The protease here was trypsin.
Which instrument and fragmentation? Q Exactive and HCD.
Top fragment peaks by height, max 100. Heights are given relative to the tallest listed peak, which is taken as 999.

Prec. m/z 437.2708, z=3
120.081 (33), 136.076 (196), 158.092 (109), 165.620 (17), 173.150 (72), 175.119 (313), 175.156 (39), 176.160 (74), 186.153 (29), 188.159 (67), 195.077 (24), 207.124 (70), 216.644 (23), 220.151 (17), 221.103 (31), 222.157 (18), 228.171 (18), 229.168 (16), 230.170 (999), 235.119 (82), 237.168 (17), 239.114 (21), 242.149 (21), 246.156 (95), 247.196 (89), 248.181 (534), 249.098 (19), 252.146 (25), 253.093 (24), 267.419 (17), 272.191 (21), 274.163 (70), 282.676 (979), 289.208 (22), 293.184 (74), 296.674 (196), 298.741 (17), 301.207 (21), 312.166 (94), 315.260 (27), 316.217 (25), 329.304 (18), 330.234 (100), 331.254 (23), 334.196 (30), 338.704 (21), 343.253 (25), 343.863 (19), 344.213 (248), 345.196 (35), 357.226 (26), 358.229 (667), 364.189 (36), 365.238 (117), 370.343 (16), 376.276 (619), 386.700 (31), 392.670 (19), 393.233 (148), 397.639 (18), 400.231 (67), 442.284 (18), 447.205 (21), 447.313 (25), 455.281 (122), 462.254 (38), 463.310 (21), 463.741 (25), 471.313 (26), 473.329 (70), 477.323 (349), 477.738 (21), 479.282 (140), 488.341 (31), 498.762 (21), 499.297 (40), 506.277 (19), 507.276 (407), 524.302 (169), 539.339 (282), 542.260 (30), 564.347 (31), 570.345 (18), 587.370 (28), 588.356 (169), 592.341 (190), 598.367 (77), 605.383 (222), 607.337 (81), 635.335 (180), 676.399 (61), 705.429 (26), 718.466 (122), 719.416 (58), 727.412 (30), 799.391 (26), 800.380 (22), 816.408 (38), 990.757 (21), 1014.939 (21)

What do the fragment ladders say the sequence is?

The neutral mass is 1308.791 Da for the 3+ precursor at m/z 437.2708.

y series read C-terminus first; origin at water plus a proton (19.018):
y1 376.276: +357.258 = K(+229.16)
y2 477.323: +101.047 = T
y3 605.383: +128.060 = Q
y4 718.466: +113.083 = L/I
Remainder from the last y ion to MH+: 591.33 = a gap, not read here

Start at 1.007 (a proton) and follow the b series from the N-terminus:
b1 358.229: +357.222 = Q with the terminal +229.16
b2 455.281: +97.052 = P
b3 592.341: +137.060 = H
b4 705.429: +113.088 = L/I
Gap from the last b ion to MH+ - H2O: 586.36 = a gap, not read here

The matched sequence, [TMT6plex]-QPHLQTK[TMT6plex], has a theoretical mass of 1308.792 Da. The steps do not tell L from I, so the letters chosen there are not shown by the ladders.

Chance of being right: 0.98
Interpreted peaks:
- 230.170: cleaved tag
- 296.674: b3^2+
- 330.234: a1
- 344.213: b4-18^2+
- 358.229: b1
- 376.276: y1
- 455.281: b2
- 477.323: y2
- 564.347: a3
- 587.370: y3-18
- 588.356: y3-17
- 592.341: b3
- 605.383: y3
- 705.429: b4
- 718.466: y4